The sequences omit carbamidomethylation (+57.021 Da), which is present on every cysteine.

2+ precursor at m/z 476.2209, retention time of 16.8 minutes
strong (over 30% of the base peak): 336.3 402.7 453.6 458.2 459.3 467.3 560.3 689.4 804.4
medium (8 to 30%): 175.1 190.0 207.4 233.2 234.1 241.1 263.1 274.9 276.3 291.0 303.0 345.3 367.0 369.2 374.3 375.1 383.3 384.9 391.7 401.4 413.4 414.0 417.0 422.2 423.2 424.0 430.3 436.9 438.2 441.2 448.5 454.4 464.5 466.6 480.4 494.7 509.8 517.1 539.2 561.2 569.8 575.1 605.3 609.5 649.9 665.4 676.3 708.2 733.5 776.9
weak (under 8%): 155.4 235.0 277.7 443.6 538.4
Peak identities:
- y1 +R, 175.1
- y2 +T, 276.3
- y3 +H, 413.4
- y4 +F, 560.3
- y5 +E, 689.4
- y5^2+, 345.3
- y6 +D, 804.4
- y6^2+, 402.7
- b2 +FD, 263.1
- b4 +EF, 539.2
- b5 +H, 676.3
- precursor-H2O^2+, 467.3
- y4 isotope, 561.2
Leading candidate: FDEFHTR (confidence 0.99)
PTMs: none
Formula: C43H58N12O13
Theoretical neutral mass: 950.4246 Da
Error: +2.7 ppm
Explained intensity: 39%
Cleavages seen: 6 of 6
Species: Trichococcus patagoniensis
Neutral mass: 950.427 Da

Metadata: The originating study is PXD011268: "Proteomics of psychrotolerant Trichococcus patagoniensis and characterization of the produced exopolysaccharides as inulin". The biological source of the sample is Trichococcus patagoniensis. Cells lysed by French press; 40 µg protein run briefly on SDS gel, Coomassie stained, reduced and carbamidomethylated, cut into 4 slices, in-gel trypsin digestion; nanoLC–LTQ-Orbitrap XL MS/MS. Experimental condition: strain: DSM 18806T; material: cells; treatment: growth at 0 °C; extract: French press lysate, in-gel tryptic digest; fraction: gel slice c. The proteins had been digested by trypsin. Dissociation method: CID. Fragment masses are of low resolution, good to about 0.5 m/z.